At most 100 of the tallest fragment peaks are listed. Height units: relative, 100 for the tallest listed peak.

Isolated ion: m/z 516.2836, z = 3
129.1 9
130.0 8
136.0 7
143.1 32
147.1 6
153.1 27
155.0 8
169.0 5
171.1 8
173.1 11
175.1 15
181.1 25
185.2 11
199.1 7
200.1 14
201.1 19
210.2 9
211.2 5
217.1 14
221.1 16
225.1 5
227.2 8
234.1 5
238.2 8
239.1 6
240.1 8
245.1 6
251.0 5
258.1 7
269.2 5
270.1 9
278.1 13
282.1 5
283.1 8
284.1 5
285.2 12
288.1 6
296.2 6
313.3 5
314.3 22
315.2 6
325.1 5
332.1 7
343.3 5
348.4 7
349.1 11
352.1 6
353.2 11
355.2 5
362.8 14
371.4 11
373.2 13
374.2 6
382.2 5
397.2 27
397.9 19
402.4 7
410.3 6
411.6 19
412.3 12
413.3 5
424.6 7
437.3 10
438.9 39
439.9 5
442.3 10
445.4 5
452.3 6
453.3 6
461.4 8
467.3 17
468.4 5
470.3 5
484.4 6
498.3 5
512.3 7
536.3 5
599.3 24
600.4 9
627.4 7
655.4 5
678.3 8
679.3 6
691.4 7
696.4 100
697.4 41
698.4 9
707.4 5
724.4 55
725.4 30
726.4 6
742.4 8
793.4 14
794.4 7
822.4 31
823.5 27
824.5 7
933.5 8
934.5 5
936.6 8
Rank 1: AAGISLIVPGKS(ph)PTR - very likely; AAGISLIVPGKSPT(ph)R - long shot
Formula: C65H116N19O22P
Mass error: +0.6 ppm
Source protein: Rap1 GTPase-activating protein 1 (Rap1gap, A2ALS5)
Protein positions: 473-487
Species: Mus musculus
Neutral mass: 1545.829 Da
Residues whose order the peaks leave open: I4-I7, P9-S12, P13-T14
Ion assignments (top candidate):
143.1: b2
175.1: y1
200.1: b3
285.2: a4
355.2: y3-H2O
362.8: y7-H3PO4++
373.2: y3
382.2: b5-H2O
411.6: y7++ or b9++
442.3: y4-H3PO4
461.4: y8++
627.4: y6-H3PO4
724.4: y7-H3PO4
822.4: y7
936.6: y9-H3PO4

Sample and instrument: The sample was prepared from Mus musculus. The data come from Orbitrap Fusion Lumos. Fragment m/z values are accurate only to about 0.5.